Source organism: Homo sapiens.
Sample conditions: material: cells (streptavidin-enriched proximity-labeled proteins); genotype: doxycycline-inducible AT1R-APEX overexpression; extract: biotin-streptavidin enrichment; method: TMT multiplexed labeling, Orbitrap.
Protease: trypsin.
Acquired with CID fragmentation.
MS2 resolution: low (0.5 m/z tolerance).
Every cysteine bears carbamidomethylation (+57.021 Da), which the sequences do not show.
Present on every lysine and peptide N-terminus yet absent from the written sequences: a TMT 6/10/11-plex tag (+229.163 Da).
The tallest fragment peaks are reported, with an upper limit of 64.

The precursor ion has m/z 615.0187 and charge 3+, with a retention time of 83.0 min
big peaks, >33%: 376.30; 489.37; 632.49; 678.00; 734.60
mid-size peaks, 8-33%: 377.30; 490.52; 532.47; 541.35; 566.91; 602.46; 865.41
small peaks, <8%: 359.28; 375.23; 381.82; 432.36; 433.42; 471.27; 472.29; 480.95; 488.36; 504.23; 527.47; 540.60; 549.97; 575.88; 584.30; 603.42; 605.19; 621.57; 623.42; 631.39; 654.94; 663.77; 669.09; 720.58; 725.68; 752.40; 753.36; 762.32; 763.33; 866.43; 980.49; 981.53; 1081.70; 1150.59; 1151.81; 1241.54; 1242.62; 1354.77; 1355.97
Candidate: FIDFIDTCLIK [0.99]
Modifications: only the fixed ones | Calculated mass: 1842.0367 Da | Bonds covered: 7 of 10 | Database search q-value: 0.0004 | Protein: Misshapen-like kinase 1 (MINK1, Q8N4C8) | Organism: Homo sapiens | Residues whose order the peaks leave open: F1-F4
Assignments: y1 376.30; y4^2 381.82; y5^2 432.36; b5^2 433.42; y6-H2O^2 480.95; y2 489.37; y2 isotope 490.52; b7-H2O^2 532.47; b7^2 541.35; y3 602.46; y3 isotope 603.42; b8^2 621.57; b10^2 734.60; b4 752.40; b4 isotope 753.36; y4 762.32; y4 isotope 763.33; b5 865.41; b5 isotope 866.43; b6 980.49; b6 isotope 981.53; b9 1354.77